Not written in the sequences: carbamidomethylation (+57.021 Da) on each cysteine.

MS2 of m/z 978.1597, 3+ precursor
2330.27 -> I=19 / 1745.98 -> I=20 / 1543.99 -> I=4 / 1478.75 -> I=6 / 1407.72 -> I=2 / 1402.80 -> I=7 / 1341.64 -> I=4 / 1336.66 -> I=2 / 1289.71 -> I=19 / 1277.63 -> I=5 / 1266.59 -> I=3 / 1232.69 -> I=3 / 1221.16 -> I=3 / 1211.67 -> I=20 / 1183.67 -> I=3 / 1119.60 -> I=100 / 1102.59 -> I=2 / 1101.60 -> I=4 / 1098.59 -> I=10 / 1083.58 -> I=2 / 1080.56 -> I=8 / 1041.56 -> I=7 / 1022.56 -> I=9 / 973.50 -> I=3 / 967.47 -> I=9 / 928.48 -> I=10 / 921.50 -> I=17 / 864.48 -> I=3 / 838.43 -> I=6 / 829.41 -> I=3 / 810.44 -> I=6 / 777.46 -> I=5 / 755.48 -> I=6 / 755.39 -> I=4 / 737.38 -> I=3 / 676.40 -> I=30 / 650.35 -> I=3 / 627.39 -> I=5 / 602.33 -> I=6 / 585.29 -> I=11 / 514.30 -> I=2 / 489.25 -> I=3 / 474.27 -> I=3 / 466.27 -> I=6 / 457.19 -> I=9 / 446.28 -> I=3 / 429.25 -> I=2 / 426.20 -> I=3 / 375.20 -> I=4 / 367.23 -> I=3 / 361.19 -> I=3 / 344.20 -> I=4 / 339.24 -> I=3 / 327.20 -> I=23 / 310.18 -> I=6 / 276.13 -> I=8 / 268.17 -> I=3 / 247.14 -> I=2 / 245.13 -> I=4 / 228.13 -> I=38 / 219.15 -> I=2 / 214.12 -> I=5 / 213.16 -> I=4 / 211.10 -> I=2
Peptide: VIITPHVGSSTDEAALNM[+15.9949]IETSFENLK (probable, 90%)
Modified residues: oxidation on M18 | Elemental formula: C127H206N32O45S | Error: +1.3 ppm | Share of listed intensity explained: 9% | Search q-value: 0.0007 | Residues whose order the peaks leave open: V1-I2, I3-E13, N17-M18, F23-K27
Peak assignments: 650.35 is y(5); 737.38 is y(6); 838.43 is y(7); 967.47 is y(8); 1080.56 is y(9); 1341.64 is y(11); 213.16 is b(2); 1336.66 is b(13); 1407.72 is b(14); 1478.75 is b(15); 1277.63 is y(11)-CH4SO
Probable second peptide in the scan: INVFQPTEEKPFVLGLPTGSTPLGVYK, charge 3, m/z 977.87; its peaks: 228.13 is b(2); 310.18 is y(2); 327.20 is b(3); 466.27 is y(4); 474.27 is b(4); 602.33 is b(5); 676.40 is y(6); 777.46 is y(7); 864.48 is y(8); 921.50 is y(9); 1119.60 is y(11); 1232.69 is y(12); 1289.71 is y(13); 1402.80 is y(14); 1745.98 is y(17); 2330.27 is y(22)

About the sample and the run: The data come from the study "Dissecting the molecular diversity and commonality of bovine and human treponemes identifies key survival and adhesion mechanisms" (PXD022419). The sample: organism: Treponema phagedenis; material: cell pellet. Peptides were produced with trypsin as the protease. These spectra were measured on Q Exactive.